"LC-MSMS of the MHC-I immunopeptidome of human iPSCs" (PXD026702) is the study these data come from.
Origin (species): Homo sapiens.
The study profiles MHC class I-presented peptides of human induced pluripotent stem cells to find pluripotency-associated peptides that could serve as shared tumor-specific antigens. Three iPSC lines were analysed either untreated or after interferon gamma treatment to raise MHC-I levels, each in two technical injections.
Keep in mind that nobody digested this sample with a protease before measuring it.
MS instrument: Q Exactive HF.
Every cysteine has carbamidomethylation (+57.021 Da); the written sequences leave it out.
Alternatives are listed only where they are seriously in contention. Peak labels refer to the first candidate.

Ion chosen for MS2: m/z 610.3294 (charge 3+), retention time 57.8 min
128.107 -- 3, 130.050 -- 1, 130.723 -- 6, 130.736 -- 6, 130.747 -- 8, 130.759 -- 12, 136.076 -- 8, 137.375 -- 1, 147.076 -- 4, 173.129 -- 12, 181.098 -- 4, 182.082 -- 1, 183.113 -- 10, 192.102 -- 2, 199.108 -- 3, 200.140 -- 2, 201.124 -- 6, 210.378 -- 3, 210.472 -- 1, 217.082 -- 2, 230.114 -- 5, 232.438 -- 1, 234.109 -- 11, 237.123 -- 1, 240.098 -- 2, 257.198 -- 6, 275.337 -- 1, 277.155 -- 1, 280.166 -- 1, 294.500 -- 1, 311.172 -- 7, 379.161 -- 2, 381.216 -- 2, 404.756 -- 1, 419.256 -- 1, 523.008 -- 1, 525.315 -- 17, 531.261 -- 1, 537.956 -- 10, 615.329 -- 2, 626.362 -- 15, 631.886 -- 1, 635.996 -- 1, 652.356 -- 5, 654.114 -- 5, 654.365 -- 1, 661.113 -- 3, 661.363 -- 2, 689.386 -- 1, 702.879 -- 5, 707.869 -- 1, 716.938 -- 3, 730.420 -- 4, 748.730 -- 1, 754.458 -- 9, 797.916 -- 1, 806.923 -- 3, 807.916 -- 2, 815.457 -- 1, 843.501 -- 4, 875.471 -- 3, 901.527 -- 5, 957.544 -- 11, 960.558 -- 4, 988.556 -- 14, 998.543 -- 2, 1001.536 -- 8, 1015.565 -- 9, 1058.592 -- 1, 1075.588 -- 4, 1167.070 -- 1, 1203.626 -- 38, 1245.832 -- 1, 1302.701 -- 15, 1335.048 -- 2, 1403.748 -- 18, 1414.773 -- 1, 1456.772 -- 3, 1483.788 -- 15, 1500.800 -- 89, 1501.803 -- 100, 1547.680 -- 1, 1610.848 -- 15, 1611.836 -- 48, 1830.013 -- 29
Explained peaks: {"173.129": "a2", "181.098": "PT-H2O internal", "183.113": "b2-H2O", "199.108": "PT internal", "201.124": "b2", "230.114": "TQ internal", "311.172": "b3-H2O", "525.315": "y5", "754.458": "y7", "901.527": "y8", "998.543": "y9-NH3", "1015.565": "y9", "1203.626": "b11", "1302.701": "y12", "1403.748": "y13", "1483.788": "y14-NH3", "1500.800": "y14", "1501.803": "y14 iso1", "1610.848": "y15-H2O", "1611.836": "y15-NH3"}
Match: VTQPTVGMNFKTPRGPV
Confidence: confident
Close rivals: none close
Chemical formula: C81H133N23O23S
Mass error: -0.1 ppm
Bonds covered: 9 of 16
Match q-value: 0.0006
Taxon: Homo sapiens
Observed mass: 1827.966 Da